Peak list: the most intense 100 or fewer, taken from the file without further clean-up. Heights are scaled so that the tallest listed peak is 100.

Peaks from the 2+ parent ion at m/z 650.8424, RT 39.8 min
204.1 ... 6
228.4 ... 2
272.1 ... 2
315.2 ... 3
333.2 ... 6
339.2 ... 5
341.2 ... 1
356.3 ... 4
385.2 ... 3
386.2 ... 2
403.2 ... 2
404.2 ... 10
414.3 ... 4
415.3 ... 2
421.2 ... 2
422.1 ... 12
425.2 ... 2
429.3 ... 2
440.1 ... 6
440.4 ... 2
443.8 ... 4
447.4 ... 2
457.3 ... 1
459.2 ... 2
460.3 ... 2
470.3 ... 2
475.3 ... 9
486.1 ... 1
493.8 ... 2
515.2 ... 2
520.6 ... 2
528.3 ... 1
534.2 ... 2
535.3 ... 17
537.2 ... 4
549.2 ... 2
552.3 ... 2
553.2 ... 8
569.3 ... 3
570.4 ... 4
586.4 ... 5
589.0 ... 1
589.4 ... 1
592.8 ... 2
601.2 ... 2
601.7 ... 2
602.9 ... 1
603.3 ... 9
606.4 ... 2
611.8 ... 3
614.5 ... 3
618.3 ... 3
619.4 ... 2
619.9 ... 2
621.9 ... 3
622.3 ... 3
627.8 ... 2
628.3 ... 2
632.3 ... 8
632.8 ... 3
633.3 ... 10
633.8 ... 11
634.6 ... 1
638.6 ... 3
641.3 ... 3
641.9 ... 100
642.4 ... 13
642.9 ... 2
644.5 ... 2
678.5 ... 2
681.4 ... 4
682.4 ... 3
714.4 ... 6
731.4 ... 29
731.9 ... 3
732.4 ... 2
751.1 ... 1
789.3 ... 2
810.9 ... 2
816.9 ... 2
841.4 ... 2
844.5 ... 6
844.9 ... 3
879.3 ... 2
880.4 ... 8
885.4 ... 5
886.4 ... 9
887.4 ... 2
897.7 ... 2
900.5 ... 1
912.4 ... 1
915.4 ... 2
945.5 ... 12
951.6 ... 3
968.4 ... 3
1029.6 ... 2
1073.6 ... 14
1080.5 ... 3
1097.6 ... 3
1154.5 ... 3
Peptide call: QVQTLQQAAEGK
P(correct): 0.99
Could also be: none found
Modifications: none; Calculated mass: 1299.6783 Da; Precursor error: -6.2 ppm; Bond coverage: 10 of 11; Protein's organism: Prymnesium parvum; Precursor neutral mass: 1299.670 Da
Fragment annotation: 204.1 (y2), 333.2 (y3), 404.2 (y4), 475.3 (y5), 603.3 (y6), 731.4 (y7), 844.5 (y8), 945.5 (y9), 1073.6 (y10), 356.3 (b3), 570.4 (b5), 968.4 (b9), 1097.6 (b10), 1154.5 (b11), 315.2 (y3-H2O), 586.4 (y6-NH3), 714.4 (y7-NH3), 339.2 (b3-NH3), 552.3 (b5-H2O), 553.2 (b5-NH3), 681.4 (b6-NH3), 880.4 (b8-NH3), 951.6 (b9-NH3), 1080.5 (b10-NH3), 641.9 (p-H2O++)

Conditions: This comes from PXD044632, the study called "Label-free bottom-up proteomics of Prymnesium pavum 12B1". Organism: Prymnesium parvum. Sample details: strain: 12B1; material: lyophilized cell pellet; extract: tryptic peptides (urea/SDS lysate). Proteolysis: trypsin. These are CID spectra acquired on Orbitrap Fusion. Fragment tolerance: 0.5 m/z.